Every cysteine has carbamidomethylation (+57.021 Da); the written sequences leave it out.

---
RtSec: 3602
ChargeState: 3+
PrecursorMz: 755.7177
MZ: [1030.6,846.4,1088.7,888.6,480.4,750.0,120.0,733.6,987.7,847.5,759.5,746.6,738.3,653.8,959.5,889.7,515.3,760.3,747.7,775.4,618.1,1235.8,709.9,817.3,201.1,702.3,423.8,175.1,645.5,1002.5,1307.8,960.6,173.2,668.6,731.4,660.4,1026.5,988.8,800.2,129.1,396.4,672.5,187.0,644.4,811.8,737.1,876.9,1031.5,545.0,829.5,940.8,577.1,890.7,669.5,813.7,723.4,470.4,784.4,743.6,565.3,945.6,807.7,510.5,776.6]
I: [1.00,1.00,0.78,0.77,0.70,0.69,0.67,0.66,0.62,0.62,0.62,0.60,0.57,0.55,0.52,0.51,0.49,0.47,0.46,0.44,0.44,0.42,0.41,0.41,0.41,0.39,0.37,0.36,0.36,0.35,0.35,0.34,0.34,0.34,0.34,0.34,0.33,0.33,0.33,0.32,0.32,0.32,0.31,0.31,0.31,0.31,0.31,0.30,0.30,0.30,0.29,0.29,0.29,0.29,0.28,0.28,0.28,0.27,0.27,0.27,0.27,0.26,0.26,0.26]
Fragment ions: [(175.1, "y1 +R"), (515.3, "y4 +KVI"), (644.4, "y5 +E"), (759.5, "y6 +D"), (888.6, "y7 +E"), (987.7, "y8 +V"), (1088.7, "y9 +T"), (545.0, "y9^2"), (1235.8, "y10 +F"), (653.8, "y11^2 +A"), (660.4, "b6"), (775.4, "b7 +D"), (846.4, "b8 +A"), (423.8, "b8^2"), (959.5, "b9 +L"), (480.4, "b9^2"), (1030.6, "b10 +A"), (811.8, "b15^2"), (829.5, "b8-17"), (750.0, "parent-18^3"), (776.6, "b7 13C"), (847.5, "b8 13C"), (889.7, "y7 13C"), (960.6, "b9 13C"), (988.8, "y8 13C"), (1031.5, "b10 13C")]
Possible sequences:
1) SRGETEDALAFTVEDEKVIR (prob. 0.99)
Chemical formula: C96H157N27O36 | Monoisotopic mass: 2264.1285 Da | Order not fixed by the main ion series: S1-E6, K17-I19

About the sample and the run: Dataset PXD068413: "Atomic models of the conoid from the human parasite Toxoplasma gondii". Origin (species): Toxoplasma gondii. The protease here was trypsin. Data acquired on Orbitrap Eclipse. The fragment scans are low resolution (about ±0.5 m/z).